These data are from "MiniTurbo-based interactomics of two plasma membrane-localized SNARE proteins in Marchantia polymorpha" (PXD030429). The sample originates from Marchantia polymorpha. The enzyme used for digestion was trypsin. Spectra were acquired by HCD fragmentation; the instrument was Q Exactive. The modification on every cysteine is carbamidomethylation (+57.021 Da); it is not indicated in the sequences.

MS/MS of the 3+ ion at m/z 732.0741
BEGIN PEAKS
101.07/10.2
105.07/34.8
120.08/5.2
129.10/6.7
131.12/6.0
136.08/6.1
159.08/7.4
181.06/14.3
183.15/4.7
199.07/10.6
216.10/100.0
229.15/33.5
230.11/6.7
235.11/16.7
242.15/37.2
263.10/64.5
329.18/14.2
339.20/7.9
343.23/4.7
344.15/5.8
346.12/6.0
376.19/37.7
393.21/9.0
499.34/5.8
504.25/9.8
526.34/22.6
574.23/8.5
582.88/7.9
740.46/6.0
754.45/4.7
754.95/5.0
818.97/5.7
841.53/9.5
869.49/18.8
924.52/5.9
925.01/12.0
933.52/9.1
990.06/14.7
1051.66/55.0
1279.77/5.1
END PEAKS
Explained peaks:
Q immonium 101.07
y1-H2O 129.10
b2-NH3 199.07
b2 216.10
y2-NH3 229.15
internal QT 230.11
internal QL 242.15
b3 329.18
y3 343.23
internal DID 344.15
internal TED 346.12
y4 499.34
y9++ 526.34
y10++ 582.88
y13++ 754.45
y13++ isotope 754.95
y14++ 818.97
y7 841.53
y15++ 869.49
y16-H2O++ 924.52
y16-NH3++ 925.01
y16++ 933.52
y17++ 990.06
y9 1051.66
y11 1279.77
Putative peptide: SQLQTEDIDIPLTQIRPVK, 99%
Modified residues: none
Chemical formula: C96H164N26O32
Monoisotopic mass: 2193.2005 Da
Precursor mass error: -0.0 ppm
Matched intensity: 64%
Backbone bonds with an ion: 11 of 18
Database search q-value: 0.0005
Taxon: Marchantia polymorpha